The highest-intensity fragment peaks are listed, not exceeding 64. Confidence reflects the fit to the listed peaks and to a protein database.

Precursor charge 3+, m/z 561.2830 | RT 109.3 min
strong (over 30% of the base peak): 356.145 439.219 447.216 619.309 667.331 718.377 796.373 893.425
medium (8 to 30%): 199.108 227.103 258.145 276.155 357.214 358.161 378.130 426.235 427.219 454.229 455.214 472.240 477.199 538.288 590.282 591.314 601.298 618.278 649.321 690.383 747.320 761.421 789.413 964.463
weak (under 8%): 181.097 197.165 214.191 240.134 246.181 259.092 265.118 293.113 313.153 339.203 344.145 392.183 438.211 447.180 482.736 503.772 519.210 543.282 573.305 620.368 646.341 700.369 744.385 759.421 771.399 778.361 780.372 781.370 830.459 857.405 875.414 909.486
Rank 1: KLDDFVAPEEVYEK
Probability: 0.99
Modifications: none
Molecular formula: C77H116N16O26
Intensity explained: 88%
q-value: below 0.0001
Species: Chlorobaculum tepidum
Order taken from the database: K1-D3, E13-K14
Fragment ions: 199.108 internal-PE-CO, 214.191 a_2, 227.103 internal-PE, 258.145 y_2-H2O, 259.092 internal-EE, 265.118 internal-YE-CO, 276.155 y_2, 293.113 internal-YE, 339.203 b_3-H2O, 344.145 internal-LDD, 356.145 internal-PEE, 357.214 b_3, 358.161 internal-EEV, 378.130 internal-DDF, 392.183 internal-EVY, 438.211 y_7-H2O(2+), 439.219 y_3, 447.216 y_7(2+), 454.229 b_4-H2O, 455.214 b_4-NH3, 472.240 b_4, 477.199 internal-DDFV, 482.736 y_8(2+), 538.288 y_4, 591.314 a_5, 601.298 b_5-H2O, 618.278 internal-PEEVY, 619.309 b_5, 649.321 y_5-H2O, 667.331 y_5, 690.383 a_6, 700.369 b_6-H2O, 718.377 b_6, 747.320 internal-PEEVYE, 761.421 a_7, 771.399 b_7-H2O, 778.361 y_6-H2O, 789.413 b_7, 796.373 y_6, 875.414 y_7-H2O, 893.425 y_7, 964.463 y_8

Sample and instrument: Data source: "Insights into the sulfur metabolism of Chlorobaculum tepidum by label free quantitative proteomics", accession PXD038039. Sample origin: Chlorobaculum tepidum TLS. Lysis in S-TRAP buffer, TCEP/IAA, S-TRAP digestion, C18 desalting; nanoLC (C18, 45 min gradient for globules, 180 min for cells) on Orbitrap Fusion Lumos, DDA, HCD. Conditions of this sample: material: whole cell lysate; time: 40 hours post incubation. Enzyme: trypsin. Fragmentation mode: HCD.